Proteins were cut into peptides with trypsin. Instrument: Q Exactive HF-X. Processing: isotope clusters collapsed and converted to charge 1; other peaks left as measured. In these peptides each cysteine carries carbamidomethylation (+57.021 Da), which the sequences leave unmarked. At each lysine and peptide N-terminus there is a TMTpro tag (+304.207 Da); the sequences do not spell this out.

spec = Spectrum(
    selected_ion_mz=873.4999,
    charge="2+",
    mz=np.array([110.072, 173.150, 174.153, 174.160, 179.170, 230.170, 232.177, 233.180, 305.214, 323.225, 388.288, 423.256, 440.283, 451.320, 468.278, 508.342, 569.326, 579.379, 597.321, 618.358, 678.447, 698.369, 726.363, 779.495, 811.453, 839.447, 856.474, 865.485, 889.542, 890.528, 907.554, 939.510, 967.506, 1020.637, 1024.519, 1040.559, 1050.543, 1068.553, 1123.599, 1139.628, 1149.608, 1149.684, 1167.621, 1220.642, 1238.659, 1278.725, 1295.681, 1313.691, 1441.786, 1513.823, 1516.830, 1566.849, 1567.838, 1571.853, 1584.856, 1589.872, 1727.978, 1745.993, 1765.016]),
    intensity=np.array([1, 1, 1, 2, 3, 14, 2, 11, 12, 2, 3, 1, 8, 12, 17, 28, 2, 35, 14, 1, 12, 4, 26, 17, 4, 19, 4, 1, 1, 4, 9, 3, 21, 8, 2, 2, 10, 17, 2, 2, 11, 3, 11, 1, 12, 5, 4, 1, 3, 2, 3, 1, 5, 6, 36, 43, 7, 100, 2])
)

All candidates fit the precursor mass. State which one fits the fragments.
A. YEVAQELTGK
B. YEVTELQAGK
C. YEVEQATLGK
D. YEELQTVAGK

The answer is D, YEELQTVAGK. Count the b and y ions that match: 9 for A, 10 for B, 9 for C and 18 for D.

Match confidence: high, 99%
Labelled peaks: {"intact tag": 305.214, "a1": 440.283, "y1": 451.320, "b1": 468.278, "y2": 508.342, "a2": 569.326, "y3": 579.379, "b2": 597.321, "y4": 678.447, "a3": 698.369, "b3": 726.363, "y5": 779.495, "a4": 811.453, "b4": 839.447, "y6-H2O": 889.542, "y6-NH3": 890.528, "y6": 907.554, "a5": 939.510, "b5": 967.506, "y7": 1020.637, "a6": 1040.559, "b6-H2O": 1050.543, "b6": 1068.553, "a7": 1139.628, "b7-H2O": 1149.608, "y8": 1149.684, "b7": 1167.621, "b8-H2O": 1220.642, "b8": 1238.659, "y9": 1278.725, "b9": 1295.681, "precursor": 1745.993}